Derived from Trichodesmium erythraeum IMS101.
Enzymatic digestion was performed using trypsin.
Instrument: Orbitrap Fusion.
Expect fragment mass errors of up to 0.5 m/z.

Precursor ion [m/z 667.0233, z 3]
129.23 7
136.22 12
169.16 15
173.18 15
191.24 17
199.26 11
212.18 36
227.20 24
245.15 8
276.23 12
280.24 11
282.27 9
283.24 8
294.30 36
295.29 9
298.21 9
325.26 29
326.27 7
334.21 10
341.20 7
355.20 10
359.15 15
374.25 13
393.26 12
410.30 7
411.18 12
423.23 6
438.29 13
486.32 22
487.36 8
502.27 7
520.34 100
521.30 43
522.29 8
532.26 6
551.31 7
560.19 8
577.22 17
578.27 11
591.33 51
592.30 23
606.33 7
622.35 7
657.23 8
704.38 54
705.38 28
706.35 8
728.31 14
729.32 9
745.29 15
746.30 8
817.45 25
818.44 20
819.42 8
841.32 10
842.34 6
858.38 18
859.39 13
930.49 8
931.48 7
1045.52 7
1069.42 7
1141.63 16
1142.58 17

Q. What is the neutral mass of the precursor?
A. 1998.048 Da, obtained as 3 × (m/z − 1.00728).

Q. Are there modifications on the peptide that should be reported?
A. The answer is no.

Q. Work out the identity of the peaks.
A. y2 at 294.30; y3 at 423.23; y3++ at 212.18; y4 at 520.34; y5 at 591.33; y6 at 704.38; y7 at 817.45; y8 at 930.49; y10 at 1141.63; b3 at 334.21; b5 at 577.22; b7 at 745.29; b8 at 858.38; b10 at 1069.42; y2-H2O at 276.23; y4-H2O at 502.27; b5-NH3 at 560.19; b6-NH3 at 657.23; b7-NH3 at 728.31; b8-NH3 at 841.32; y4 isotope at 521.30; y5 isotope at 592.30; y6 isotope at 705.38; b7-NH3 isotope at 729.32; b7 isotope at 746.30; b8-NH3 isotope at 842.34

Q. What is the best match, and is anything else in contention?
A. AFDENPALPNLLLAPEFK - 99%

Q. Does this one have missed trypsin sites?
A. Count: 0.